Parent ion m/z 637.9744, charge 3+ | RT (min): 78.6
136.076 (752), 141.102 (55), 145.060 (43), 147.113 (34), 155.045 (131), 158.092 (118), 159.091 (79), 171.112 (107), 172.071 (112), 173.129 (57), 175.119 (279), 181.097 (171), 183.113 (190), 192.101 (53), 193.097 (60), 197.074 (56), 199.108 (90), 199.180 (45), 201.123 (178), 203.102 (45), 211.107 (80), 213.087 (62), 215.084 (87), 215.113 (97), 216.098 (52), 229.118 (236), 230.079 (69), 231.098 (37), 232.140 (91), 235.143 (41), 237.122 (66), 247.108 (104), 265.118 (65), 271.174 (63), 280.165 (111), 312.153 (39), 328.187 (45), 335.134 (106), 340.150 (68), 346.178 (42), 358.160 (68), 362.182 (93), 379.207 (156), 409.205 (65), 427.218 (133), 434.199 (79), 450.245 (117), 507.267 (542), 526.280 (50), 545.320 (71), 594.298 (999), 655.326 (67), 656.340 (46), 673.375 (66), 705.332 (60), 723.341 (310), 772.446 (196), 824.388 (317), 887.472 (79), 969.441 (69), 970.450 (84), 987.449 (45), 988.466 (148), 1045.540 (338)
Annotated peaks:
m/z 136.076: Imm-Y
m/z 145.060: int SG
m/z 155.045: b2-NH3
m/z 158.092: y1-NH3
m/z 171.112: int PT-CO
m/z 172.071: b2
m/z 173.129: int TV-CO
m/z 175.119: y1
m/z 181.097: int PT-H2O
m/z 183.113: int TV-H2O
m/z 199.108: int PT
m/z 201.123: int TV
m/z 203.102: int TE-CO
m/z 211.107: int VE-H2O
m/z 213.087: int TE-H2O
m/z 215.113: y2-NH3
m/z 216.098: int SGA
m/z 229.118: int VE
m/z 231.098: int TE
m/z 232.140: y2
m/z 237.122: int YT-CO
m/z 247.108: int YT-H2O
m/z 265.118: int YT
m/z 328.187: int VEV
m/z 340.150: int EVE-H2O
m/z 358.160: int EVE
m/z 379.207: y3
m/z 427.218: int PTVE
m/z 450.245: y4
m/z 507.267: y5
m/z 594.298: y6
m/z 655.326: int PTVEVE
m/z 705.332: y7-H2O
m/z 723.341: y7
m/z 824.388: y8
m/z 969.441: y9-H2O
m/z 970.450: y9-H2O isotope
m/z 987.449: y9
Proposed peptide: GNPTVEVEVYTESGAFGR, probability 99%
Elemental formula: C83H126N22O30; Error: +0.2 ppm; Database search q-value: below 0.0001; Protein's organism: Priestia megaterium; Stretches of unproven order: G1-N2, P3-V9

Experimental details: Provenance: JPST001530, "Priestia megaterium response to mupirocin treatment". The sample analysed here came from Priestia megaterium NBRC 15308 = ATCC 14581. Recorded for this sample: strain: NBRC 15308 (ATCC 14581). Peptides were generated by digestion with trypsin. These spectra were measured on Q Exactive.